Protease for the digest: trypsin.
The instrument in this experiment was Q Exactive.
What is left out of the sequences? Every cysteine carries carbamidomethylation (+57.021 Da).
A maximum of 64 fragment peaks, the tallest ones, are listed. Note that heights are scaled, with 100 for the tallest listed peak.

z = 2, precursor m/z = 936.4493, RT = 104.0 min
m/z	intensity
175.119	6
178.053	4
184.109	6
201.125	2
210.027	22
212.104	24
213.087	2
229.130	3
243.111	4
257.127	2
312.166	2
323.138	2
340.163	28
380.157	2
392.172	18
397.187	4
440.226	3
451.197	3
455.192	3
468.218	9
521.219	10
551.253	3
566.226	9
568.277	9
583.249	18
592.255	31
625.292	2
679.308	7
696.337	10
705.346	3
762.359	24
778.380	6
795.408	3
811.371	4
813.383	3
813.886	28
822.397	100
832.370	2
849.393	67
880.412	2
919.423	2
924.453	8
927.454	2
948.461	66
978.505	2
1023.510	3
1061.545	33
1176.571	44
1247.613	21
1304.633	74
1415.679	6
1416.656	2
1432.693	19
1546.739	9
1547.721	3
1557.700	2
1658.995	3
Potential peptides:
- LDPNQGADIVSGIAEGCR - 99%
Modified residues: only the fixed ones
Elemental formula: C76H126N24O29S
Error: -0.1 ppm
Cleavages seen: 15 of 17
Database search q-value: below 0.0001
Neutral mass: 1870.884 Da
Residues the ladder does not order: L1-D2, G16-C17
Fragment annotation:
175.12: y1
392.17: y3
521.22: y4
592.26: y5
705.35: y6
762.36: y7
849.39: y8
948.46: y9
1061.55: y10
1176.57: y11
1247.61: y12
1304.63: y13
1432.69: y14
1546.74: y15
822.40: y16(2+)
568.28: b5
625.29: b6
696.34: b7
811.37: b8
924.45: b9
1023.51: b10
832.37: y8-NH3
1415.68: y14-NH3
813.38: y16-H2O(2+)
813.89: y16-NH3(2+)
551.25: b5-NH3
679.31: b7-NH3
201.13: a2
927.45: precursor-H2O(2+)
184.11: int(PN-CO)
212.10: int(PN)
213.09: int(DP)
243.11: int(NQ)
257.13: int(QGA)
340.16: int(PNQ)
397.19: int(PNQG)
455.19: int(DPNQ)
583.25: int(PNQGAD)